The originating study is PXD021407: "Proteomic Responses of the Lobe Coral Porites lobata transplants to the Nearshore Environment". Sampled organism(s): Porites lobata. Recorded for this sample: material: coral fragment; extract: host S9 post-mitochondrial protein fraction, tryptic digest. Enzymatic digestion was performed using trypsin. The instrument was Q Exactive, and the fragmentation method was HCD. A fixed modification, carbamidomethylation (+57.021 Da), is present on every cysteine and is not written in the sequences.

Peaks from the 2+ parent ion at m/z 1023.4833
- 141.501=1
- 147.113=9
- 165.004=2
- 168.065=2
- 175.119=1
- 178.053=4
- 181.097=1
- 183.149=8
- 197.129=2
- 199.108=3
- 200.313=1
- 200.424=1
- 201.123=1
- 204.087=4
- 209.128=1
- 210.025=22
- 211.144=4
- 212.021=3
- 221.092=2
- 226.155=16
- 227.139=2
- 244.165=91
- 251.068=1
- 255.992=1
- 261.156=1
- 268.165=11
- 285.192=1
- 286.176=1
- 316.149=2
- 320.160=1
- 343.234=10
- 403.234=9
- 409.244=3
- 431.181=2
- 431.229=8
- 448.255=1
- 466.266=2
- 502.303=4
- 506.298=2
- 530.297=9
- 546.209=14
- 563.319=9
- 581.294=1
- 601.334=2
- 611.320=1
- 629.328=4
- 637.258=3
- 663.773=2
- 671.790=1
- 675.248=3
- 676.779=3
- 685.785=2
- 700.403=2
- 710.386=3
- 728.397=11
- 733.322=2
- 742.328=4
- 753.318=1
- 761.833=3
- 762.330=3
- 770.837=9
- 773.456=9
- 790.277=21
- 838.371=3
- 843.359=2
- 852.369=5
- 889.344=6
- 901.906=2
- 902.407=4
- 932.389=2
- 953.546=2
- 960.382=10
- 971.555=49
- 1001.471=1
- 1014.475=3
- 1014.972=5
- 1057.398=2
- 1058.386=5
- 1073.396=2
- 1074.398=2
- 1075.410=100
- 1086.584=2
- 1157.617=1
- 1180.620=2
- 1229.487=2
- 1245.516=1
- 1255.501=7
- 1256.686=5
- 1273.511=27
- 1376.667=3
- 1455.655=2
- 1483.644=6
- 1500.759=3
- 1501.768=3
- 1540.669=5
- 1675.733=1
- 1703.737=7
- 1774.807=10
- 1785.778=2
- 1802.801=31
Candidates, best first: {"RCNDEDVADPTPIGYVPK": "99%"}
Molecular formula: C87H136N24O31S
Calculated mass: 2044.9524 Da
Matched intensity: 84%
Bond coverage: 14 of 17
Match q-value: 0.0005
Taxon: Porites lobata
Observed mass: 2044.952 Da
Residues the ladder does not order: R1-N3, P10-T11
Fragment assignments:
1075.410  b9
244.165  y2
971.555  y9
1802.801  b16
1273.511  b11
790.277  b6
226.155  y2-H2O
546.209  b4
268.165  int PIG
1774.807  a16
343.234  y3
960.382  b8
530.297  int PIGYV
773.456  y7
563.319  y5
147.113  y1
770.837  b14(2+)
431.229  int PIGY
183.149  int PI-CO
1255.501  b11-H2O
1703.737  b15
889.344  b7
1483.644  b13
1256.686  y12
1058.386  b9-NH3
1540.669  b14
1014.972  parent-NH3(2+)
852.369  b15(2+)
211.144  int PI
629.328  int PTPIGY
902.407  b16(2+) 13C
742.328  b13(2+)
1014.475  parent-H2O(2+)
676.779  b12-H2O(2+)
637.258  b11(2+)
1501.768  y14 13C
675.248  b5
199.108  int PT
762.330  b14-NH3(2+)
409.244  int PTPI
1500.759  y14
761.833  b14-H2O(2+)
1086.584  y10
685.785  b12(2+)
1057.398  b9-H2O
506.298  y4
901.906  b16(2+)
227.139  y2-NH3
843.359  b15-H2O(2+)
733.322  b13-H2O(2+)
221.092  int GY
466.266  int PTPIG
1785.778  b16-NH3
953.546  y9-H2O
1455.655  a13
197.129  int VP
431.181  b3
932.389  a8
1157.617  y11
1245.516  a11
181.097  int PT-H2O
1675.733  a15
320.160  int GYV